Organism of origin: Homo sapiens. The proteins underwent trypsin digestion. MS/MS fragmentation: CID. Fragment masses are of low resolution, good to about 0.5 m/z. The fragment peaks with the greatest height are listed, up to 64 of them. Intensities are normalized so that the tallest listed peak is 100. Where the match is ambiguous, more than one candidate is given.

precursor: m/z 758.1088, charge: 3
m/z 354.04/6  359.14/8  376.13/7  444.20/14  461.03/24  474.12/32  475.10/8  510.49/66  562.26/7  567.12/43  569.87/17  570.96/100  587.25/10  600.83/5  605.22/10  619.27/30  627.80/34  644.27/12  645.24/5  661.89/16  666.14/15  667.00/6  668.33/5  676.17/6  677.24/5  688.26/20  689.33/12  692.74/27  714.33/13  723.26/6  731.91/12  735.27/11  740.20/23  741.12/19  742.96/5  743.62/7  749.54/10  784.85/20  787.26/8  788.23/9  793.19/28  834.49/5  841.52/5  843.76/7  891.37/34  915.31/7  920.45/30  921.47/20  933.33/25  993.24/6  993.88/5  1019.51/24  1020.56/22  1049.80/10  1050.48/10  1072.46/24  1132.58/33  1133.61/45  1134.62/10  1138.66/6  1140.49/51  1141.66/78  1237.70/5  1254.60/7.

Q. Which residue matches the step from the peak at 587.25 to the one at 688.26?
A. The observed gap, 101.01, agrees with the residue mass of threonine (T), 101.05.

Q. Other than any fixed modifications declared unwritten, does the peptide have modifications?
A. Yes, it carries a TMT 6/10/11-plex tag on the N-terminus.

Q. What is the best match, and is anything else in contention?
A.
  [TMT6plex]-LTSLFEVLPQQVTIDAIR | 99%

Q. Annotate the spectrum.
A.
y3 359.14
b2 444.20
y4 474.12
y4 isotope 475.10
y10(2+) 570.96
y5 587.25
y11(2+) 627.80
b4 644.27
b4 isotope 645.24
y6 688.26
y6 isotope 689.33
b11(2+) 743.62
y7 787.26
b12(2+) 793.19
b13-H2O(2+) 834.49
b6 920.45
b6 isotope 921.47
b16(2+) 993.24
b7 1019.51
b17(2+) 1049.80
b8 1132.58
y10 1140.49

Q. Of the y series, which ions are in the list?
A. y3, y4, y5, y6, y7, y10 and y11.

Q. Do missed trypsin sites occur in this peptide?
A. Missed cleavages: none.

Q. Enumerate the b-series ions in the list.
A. b2, b4, b6, b7, b8, b11, b12, b16 and b17.